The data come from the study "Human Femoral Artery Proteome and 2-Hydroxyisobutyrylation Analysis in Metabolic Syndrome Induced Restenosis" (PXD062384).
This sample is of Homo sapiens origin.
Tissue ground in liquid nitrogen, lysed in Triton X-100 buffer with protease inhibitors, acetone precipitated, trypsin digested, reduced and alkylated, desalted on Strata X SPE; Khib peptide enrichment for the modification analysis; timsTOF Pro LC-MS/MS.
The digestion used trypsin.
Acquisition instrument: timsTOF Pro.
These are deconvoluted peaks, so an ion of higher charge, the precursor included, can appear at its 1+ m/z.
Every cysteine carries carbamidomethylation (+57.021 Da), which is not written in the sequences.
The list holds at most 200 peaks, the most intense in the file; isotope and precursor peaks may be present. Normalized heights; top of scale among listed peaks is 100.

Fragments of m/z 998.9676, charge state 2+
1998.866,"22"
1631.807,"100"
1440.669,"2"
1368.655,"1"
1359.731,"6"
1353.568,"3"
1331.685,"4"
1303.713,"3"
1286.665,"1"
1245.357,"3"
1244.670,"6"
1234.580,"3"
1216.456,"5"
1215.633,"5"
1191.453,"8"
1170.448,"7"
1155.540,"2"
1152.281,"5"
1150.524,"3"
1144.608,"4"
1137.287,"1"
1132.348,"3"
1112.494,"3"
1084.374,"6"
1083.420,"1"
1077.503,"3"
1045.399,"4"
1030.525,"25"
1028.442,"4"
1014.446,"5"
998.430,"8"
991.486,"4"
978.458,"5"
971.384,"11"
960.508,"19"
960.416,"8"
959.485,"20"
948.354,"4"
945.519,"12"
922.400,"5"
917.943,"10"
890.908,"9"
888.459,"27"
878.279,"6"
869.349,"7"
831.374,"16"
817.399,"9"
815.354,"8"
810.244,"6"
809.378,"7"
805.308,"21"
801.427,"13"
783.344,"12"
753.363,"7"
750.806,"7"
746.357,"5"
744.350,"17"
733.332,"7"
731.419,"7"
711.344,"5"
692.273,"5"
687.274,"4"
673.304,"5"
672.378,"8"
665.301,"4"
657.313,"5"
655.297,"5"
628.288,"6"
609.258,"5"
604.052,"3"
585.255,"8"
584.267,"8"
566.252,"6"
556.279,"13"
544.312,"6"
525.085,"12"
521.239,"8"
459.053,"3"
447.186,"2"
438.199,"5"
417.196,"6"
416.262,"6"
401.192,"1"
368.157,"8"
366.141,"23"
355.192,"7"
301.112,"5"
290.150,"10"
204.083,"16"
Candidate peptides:
1) GQDSTIAASEQQVAAR plus O-linked sugar of composition HexNAc1Hex1 (+365.132 Da), site not determined	0.90
Measured neutral mass: 1995.921 Da
Peaks accounted for: 1631.807 Y0 | 888.459 y8 | 1030.525 y10 | 366.141 ox HexHexNAc | 959.485 y9 | 744.350 b8 | 204.083 ox HexNAc | 831.374 b9 | 801.427 y7 | 917.943 Y1^2 | 585.255 b6-NH3 | 672.378 y6 | 584.267 b6-H2O | 960.416 b10 | 544.312 y5 | 417.196 internal DSTI | 1244.670 y12 | 416.262 y4 | 673.304 b7 | 655.297 b7-H2O | 301.112 b3 | 1331.685 y13 | 1440.669 b15-NH3